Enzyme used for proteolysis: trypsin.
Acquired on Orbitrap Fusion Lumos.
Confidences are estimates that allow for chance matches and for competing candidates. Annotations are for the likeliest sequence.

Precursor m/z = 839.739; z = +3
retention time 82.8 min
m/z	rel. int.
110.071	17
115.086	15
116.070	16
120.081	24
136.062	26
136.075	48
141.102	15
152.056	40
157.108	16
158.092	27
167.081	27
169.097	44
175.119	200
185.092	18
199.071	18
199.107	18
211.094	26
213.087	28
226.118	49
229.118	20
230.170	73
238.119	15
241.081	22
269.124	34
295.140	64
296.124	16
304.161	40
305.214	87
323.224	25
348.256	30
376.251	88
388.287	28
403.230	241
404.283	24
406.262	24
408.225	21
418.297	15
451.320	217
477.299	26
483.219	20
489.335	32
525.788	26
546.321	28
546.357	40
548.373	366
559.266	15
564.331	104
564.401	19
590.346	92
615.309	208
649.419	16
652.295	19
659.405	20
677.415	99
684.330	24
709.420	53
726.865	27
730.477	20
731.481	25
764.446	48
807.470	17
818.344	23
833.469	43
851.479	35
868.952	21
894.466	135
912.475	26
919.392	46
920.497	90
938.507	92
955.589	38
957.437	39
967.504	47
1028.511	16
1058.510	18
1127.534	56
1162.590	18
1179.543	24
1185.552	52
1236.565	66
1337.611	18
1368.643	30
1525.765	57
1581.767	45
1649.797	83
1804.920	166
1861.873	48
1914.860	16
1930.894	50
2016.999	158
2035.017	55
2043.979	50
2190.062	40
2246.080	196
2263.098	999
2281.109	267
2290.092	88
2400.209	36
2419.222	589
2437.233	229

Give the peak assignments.
- y1, 175.12
- y2, 304.16
- y3, 403.23
- y5, 615.31
- b1, 376.25
- b2, 489.34
- b3, 546.36
- b4, 709.42
- b6, 967.50
- b7, 1127.53
- b10, 1525.77
- y1-H2O, 157.11
- y1-NH3, 158.09
- y6-H3PO4, 684.33
- y8-H3PO4, 894.47
- y9-H3PO4^2, 525.79
- y12-H3PO4^2, 726.87
- y13-H3PO4, 1581.77
- y16-H3PO4, 1930.89
- y17-H3PO4, 2043.98
- b13-H3PO4, 1804.92
- b15-H3PO4, 2017.00
- a1, 348.26
- internal C(+57.02)IER, 559.27
- imm. Y, 136.08
- intact tag, 305.21

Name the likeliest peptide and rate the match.
(+304.21)-AIGYEEC(+57.02)IERPLS(+79.97)PDVER, 0.99

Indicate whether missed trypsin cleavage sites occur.
Zero.

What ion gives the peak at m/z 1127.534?
Peak m/z 1127.534 -> b7: the first 7 residues (AIGYEEC), charge 1+.

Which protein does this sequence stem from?
Myb/SANT-like DNA-binding domain-containing protein 2 (Msantd2, Q6NZR2), residues 424 to 441.